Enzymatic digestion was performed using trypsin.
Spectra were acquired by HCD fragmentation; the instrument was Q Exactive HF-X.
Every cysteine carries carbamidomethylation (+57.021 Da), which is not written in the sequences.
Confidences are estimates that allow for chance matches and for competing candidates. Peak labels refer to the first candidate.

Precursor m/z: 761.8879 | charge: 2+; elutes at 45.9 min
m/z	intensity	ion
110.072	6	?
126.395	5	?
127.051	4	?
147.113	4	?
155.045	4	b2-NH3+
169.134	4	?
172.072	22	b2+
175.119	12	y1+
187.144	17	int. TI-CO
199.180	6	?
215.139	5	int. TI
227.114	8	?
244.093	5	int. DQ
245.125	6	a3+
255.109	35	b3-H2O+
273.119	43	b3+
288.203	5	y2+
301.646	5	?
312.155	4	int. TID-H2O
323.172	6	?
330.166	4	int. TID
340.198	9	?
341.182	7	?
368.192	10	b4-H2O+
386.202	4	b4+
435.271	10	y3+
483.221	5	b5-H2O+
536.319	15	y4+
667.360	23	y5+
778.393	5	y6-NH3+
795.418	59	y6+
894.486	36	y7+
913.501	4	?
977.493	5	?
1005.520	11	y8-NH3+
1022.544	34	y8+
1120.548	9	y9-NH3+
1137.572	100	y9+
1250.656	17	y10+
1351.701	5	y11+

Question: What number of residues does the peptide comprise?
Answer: Number of residues: 13.

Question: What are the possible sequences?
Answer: GNTIDQVQMTFLR
Chance of being right: 0.99

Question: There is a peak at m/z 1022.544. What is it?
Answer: The peak at m/z 1022.544 belongs to y8+, i.e. the last 8 residues (QVQMTFLR), charge 1+.

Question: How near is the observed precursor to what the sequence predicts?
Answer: Compared with the calculated m/z (761.8878), the error amounts to +0.2 ppm.

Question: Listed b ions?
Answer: b2, b3 and b4.